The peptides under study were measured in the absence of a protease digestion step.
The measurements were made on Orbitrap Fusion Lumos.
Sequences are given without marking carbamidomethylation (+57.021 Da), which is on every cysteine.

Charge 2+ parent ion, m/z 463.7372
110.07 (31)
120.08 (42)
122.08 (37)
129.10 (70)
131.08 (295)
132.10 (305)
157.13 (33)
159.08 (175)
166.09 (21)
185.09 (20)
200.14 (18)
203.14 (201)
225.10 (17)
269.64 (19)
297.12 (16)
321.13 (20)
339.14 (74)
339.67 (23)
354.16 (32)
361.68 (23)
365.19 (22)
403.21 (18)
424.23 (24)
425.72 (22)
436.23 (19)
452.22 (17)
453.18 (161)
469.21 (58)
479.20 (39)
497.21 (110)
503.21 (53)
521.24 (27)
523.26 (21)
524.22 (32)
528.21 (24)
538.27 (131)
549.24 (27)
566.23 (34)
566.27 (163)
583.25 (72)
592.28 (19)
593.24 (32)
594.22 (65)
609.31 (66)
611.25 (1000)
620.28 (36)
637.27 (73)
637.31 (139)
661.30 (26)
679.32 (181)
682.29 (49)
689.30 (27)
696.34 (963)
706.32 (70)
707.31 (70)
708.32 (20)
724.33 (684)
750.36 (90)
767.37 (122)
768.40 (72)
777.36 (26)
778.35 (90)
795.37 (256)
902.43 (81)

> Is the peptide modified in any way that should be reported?
No modifications to list.

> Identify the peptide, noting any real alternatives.
SANSHNIAL, probability 0.99

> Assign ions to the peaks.
y1 +L = 132.10, y2 +A = 203.14, y7 = 768.40, b2 +SA = 159.08, b5 +NSH = 497.21, b6 +N = 611.25, b7 +I = 724.33, b8 +A = 795.37, b5-18 = 479.20, b6-18 = 593.24, b6-17 = 594.22, b6-18^2 = 297.12, b7-18 = 706.32, b7-17 = 707.31, b7-17^2 = 354.16, b8-18 = 777.36, b8-17 = 778.35, a2 = 131.08, a5 = 469.21, a6 = 583.25, a7 = 696.34, a8 = 767.37, internal-SH = 225.10, internal-NSH-18 = 321.13, internal-NSH = 339.14, internal-HNI = 365.19, internal-HNIA = 436.23, internal-SHNI = 452.22, internal-NSHN = 453.18, Imm-H = 110.07